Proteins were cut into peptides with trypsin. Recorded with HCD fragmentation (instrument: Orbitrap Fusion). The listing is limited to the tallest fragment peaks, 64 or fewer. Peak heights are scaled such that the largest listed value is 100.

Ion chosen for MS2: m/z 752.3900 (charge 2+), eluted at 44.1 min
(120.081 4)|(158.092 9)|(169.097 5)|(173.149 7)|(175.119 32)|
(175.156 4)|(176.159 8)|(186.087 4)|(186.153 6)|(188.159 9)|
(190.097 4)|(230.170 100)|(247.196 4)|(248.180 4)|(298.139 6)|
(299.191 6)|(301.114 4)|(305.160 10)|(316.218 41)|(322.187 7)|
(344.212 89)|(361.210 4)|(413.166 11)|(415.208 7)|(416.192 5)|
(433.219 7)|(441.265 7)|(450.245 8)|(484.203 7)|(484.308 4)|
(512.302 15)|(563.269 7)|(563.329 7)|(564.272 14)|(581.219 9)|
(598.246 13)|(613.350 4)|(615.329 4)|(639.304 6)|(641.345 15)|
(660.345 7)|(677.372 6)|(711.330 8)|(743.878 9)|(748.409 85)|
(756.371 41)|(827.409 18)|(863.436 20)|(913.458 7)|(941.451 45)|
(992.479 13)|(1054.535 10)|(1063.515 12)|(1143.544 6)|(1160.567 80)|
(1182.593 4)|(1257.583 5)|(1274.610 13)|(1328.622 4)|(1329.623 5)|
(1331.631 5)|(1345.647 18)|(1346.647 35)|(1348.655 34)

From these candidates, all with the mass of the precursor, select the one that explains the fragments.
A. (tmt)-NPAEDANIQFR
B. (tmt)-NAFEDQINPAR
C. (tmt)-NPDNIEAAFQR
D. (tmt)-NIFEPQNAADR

A
Matched b and y fragment ions: 19 for A, 3 for B, 7 for C and 3 for D.

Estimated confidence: 99%
What each peak is:
120.081,imm. F
158.092,y1-NH3
169.097,internal PA
175.119,y1
186.087,internal AN
230.170,cleaved tag
298.139,internal PAE
301.114,internal DAN
305.160,y2-NH3
316.218,a1
322.187,y2
344.212,b1
413.166,internal PAED
433.219,y3-NH3
441.265,b2
450.245,y3
484.203,internal PAEDA
484.308,a3
512.302,b3
563.329,y4
598.246,internal PAEDAN
613.350,a4
641.345,b4
660.345,y5-NH3
677.372,y5
743.878,parent-NH3++
748.409,y6
756.371,b5
827.409,b6
863.436,y7
913.458,a7
941.451,b7
992.479,y8
1054.535,b8
1063.515,y9
1143.544,y10-NH3
1160.567,y10
1182.593,b9